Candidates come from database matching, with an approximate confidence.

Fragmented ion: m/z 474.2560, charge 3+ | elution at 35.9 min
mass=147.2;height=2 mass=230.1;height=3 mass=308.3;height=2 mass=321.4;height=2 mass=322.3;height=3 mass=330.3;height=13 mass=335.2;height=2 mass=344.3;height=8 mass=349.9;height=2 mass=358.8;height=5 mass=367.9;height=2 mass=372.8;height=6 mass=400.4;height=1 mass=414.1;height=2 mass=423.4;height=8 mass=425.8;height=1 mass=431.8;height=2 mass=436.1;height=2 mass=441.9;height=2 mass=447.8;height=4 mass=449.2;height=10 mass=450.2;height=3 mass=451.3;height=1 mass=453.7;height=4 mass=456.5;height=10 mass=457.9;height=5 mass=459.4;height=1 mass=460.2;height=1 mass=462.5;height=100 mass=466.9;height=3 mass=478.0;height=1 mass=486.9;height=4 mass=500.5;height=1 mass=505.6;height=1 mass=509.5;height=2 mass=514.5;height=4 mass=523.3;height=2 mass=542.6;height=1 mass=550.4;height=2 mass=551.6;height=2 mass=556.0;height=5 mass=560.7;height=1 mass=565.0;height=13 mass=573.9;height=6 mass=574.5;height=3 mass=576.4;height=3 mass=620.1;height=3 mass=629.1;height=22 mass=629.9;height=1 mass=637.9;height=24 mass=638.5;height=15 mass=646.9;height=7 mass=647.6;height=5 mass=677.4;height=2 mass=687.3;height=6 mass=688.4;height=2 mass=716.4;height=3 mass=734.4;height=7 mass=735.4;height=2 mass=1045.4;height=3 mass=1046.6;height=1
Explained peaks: 147.2 (y1), 576.4 (y5), 677.4 (y6), 734.4 (y7), 486.9 (y9++), 449.2 (b3), 687.3 (b5), 344.3 (b5++), 372.8 (b6++), 423.4 (b7++), 466.9 (b8++), 1045.4 (b9), 573.9 (b10++), 637.9 (b11++), 330.3 (y6-H2O++), 457.9 (b8-H2O++), 565.0 (b10-H2O++), 629.1 (b11-H2O++ or y11++), 450.2 (b3 M+1), 688.4 (b5 M+1), 735.4 (y7 M+1), 1046.6 (b9 M+1)
Interpretation: YRETHGTSITKK
Estimated probability: 99%
Formula: C61H101N19O20
Theoretical neutral mass: 1419.7470 Da
Precursor error: -0.6 ppm
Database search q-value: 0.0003
Neutral mass: 1419.746 Da

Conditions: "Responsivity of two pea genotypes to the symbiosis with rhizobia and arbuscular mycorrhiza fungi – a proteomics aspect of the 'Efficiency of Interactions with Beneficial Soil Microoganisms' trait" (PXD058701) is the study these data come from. Sample organism: Lathyrus oleraceus. Sample conditions: strain: k-3358 (low responsive); material: root; treatment: non-inoculated control; time: 4 weeks growth; medium: non-sterile soil. The digest was prepared with trypsin. Fragmentation: CID; instrument: LTQ Orbitrap. Fragment tolerance: 0.5 m/z.